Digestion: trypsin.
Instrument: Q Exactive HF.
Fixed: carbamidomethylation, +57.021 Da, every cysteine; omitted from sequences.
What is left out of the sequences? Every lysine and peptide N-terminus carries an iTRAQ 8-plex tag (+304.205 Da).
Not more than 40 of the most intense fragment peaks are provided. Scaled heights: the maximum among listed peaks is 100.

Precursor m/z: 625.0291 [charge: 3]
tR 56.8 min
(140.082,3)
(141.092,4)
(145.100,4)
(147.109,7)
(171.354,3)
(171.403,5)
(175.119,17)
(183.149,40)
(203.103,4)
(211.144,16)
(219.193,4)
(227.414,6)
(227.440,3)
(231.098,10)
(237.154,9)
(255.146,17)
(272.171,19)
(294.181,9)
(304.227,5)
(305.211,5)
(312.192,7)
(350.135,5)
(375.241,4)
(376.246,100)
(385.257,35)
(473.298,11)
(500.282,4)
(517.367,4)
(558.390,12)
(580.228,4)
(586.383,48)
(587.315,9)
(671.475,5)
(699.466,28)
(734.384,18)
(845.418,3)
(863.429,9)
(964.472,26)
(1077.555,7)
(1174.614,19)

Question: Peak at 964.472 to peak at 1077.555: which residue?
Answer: Spacing 113.083 -> leucine or isoleucine (L/I), residue mass 113.084.

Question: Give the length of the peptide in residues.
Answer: Peptide length = 14 residues.

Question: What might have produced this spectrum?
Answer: APILPITEFSDIPR
How sure: 99%

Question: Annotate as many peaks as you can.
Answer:
b1+	376.246
b3+	586.383
int. PI-CO	183.149
y3+	385.257
b4+	699.466
y8+	964.472
y10+	1174.614
y2+	272.171
y6+	734.384
y2-NH3+	255.146
y1+	175.119
int. PI	211.144
a3+	558.390
b2+	473.298
int. TE	231.098
y5+	587.315
y7+	863.429
int. PIT-H2O	294.181
int. PIT	312.192
y9+	1077.555
a4+	671.475
intact tag	305.211
int. FSD	350.135
int. TE-CO	203.103
y4+	500.282
y7-H2O+	845.418